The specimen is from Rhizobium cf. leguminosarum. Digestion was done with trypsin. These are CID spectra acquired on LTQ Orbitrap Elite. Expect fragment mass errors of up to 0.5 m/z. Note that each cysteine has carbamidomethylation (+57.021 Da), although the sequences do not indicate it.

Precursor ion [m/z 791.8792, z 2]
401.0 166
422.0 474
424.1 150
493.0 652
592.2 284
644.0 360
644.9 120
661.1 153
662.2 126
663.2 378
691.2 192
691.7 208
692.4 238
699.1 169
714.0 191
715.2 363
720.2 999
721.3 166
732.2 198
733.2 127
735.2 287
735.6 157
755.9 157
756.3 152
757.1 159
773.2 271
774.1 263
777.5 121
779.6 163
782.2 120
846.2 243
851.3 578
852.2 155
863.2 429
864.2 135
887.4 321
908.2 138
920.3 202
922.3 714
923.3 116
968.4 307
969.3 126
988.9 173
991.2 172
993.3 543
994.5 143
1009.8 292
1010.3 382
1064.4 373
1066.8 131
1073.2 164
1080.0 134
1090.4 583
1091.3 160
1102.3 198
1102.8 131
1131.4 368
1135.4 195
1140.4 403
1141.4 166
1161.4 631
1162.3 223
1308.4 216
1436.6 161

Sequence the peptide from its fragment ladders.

The precursor appears at m/z 791.8792 with charge 2+; its neutral mass is 1581.744 Da.

Here is the y series, read from the C-terminus and starting from water plus a proton (19.018):
y ion 422.0: +403.0 = a gap, left open
y ion 493.0: +71.0 = A
y ion 592.2: +99.2 = V
y ion 663.2: +71.0 = A
y ion 720.2: +57.0 = G
y ion 851.3: +131.1 = M
y ion 922.3: +71.0 = A
y ion 993.3: +71.0 = A
y ion 1064.4: +71.1 = A
y ion 1135.4: +71.0 = A
Step from the final y ion to the whole peptide (MH+): 447.4 = a gap, left open

b ladder as read from the N-terminus, with a proton (1.007) as the base:
b ion 661.1: +660.1 = a gap, left open
b ion 732.2: +71.1 = A
b ion 863.2: +131.0 = M
b ion 920.3: +57.1 = G
b ion 991.2: +70.9 = A
b ion 1090.4: +99.2 = V
b ion 1161.4: +71.0 = A
b ion 1308.4: +147.0 = F
b ion 1436.6: +128.2 = K/Q
Delta mass, final b ion to full peptide (MH+ minus water): 128.1 = K/Q

Reading, N- to C-terminus: [447.4 Da]AAAAMGAVAF(K/Q)(K/Q) (unresolved stretches are given as masses).

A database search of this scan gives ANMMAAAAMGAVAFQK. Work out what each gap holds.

Gap 447.4 -> ANMM (447.161)
Peptide mass: 1581.747 Da (calculated).

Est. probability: 99%
Annotated peaks: y3 (422.0), y4 (493.0), y5 (592.2), b7-NH3 (644.0), b7-NH3 isotope (644.9), b7 (661.1), y6 (663.2), y14^2+ (699.1), b8-NH3 (715.2), y7 (720.2), y7 isotope (721.3), b8 (732.2), y15^2+ (756.3), b9-NH3 (846.2), y8 (851.3), y8 isotope (852.2), b9 (863.2), b9 isotope (864.2), b10 (920.3), y9 (922.3), y9 isotope (923.3), b11 (991.2), y10 (993.3), y10 isotope (994.5), y11 (1064.4), b12-NH3 (1073.2), b12 (1090.4), b12 isotope (1091.3), y12 (1135.4), b13 (1161.4), b13 isotope (1162.3), b14 (1308.4), b15 (1436.6)